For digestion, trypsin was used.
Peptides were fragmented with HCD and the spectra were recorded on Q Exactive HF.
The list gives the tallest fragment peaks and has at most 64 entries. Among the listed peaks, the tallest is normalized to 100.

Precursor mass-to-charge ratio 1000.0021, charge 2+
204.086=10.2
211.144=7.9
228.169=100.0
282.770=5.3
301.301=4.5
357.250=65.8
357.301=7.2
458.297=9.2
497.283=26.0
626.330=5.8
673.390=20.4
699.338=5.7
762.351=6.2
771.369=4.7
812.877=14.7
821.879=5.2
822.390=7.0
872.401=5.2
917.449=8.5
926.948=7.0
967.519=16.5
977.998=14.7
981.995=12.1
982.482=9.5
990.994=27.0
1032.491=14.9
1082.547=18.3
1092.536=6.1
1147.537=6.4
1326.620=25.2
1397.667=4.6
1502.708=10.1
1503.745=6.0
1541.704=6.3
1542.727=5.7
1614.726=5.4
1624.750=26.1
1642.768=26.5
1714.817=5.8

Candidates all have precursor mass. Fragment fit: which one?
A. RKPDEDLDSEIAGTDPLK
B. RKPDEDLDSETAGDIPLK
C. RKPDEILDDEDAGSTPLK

C. Matched b and y ions: 8 for A, 8 for B and 19 for C.

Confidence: almost certain
Annotation: 211.144 is int. PL, 357.250 is y(3), 458.297 is y(4), 497.283 is b(4), 626.330 is b(5), 673.390 is y(7), 699.338 is b(12)(2+), 762.351 is b(14)-H2O(2+), 771.369 is b(14)(2+), 812.877 is b(15)-H2O(2+), 821.879 is b(15)(2+), 917.449 is y(9), 926.948 is b(17)(2+), 967.519 is b(8), 990.994 is precursor-H2O(2+), 1032.491 is y(10), 1082.547 is b(9), 1326.620 is b(11), 1397.667 is b(12), 1502.708 is y(14), 1541.704 is b(14), 1624.750 is b(15)-H2O, 1642.768 is b(15), 1714.817 is y(16)